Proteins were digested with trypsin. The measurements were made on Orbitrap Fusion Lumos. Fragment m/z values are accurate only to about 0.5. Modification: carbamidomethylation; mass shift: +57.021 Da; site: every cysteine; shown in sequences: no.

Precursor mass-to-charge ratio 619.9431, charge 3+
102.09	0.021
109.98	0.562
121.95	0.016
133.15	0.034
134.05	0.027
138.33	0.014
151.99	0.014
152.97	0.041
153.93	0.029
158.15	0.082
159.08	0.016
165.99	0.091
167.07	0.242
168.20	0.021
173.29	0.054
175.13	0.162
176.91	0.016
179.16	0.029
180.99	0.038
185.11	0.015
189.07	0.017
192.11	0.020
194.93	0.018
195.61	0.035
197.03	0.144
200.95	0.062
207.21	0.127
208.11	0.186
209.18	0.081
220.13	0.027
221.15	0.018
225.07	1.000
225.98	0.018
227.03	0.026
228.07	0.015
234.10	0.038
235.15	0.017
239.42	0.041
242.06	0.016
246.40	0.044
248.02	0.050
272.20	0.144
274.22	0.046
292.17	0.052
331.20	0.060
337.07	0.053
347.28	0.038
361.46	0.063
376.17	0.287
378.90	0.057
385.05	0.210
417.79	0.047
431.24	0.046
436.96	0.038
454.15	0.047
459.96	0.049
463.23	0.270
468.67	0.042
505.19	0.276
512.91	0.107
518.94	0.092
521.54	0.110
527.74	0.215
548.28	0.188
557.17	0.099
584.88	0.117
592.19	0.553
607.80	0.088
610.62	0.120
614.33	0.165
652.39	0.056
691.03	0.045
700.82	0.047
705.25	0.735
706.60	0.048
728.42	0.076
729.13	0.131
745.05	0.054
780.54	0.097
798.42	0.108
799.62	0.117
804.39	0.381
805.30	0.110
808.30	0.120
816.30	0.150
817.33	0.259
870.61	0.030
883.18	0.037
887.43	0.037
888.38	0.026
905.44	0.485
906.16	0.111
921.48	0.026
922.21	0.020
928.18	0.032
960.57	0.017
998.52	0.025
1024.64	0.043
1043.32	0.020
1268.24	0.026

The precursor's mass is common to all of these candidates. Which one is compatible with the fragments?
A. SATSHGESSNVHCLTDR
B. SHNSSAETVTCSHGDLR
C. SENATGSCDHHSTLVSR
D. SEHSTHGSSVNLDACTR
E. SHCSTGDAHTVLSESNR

It's E: SHCSTGDAHTVLSESNR. Matched b and y ions: 6 for A, 7 for B, 9 for C, 4 for D and 17 for E.

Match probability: 99%
Matched peaks: 109.98 immonium H, 158.15 y(1)-NH3, 175.13 y(1), 197.03 a(2), 225.07 b(2), 272.20 y(2)-NH3, 376.17 y(3), 385.05 b(3), 454.15 b(4)-H2O, 463.23 y(13)³⁺, 505.19 y(4), 512.91 y(9)-H2O²⁺, 518.94 b(10)-H2O²⁺, 527.74 b(10)²⁺, 548.28 y(10)-H2O²⁺, 557.17 y(10)²⁺, 592.19 y(5), 705.25 y(6), 804.39 y(7), 805.30 y(7) iso1, 808.30 y(15)-H2O²⁺, 816.30 b(8), 817.33 y(15)²⁺, 887.43 y(8)-H2O, 905.44 y(8)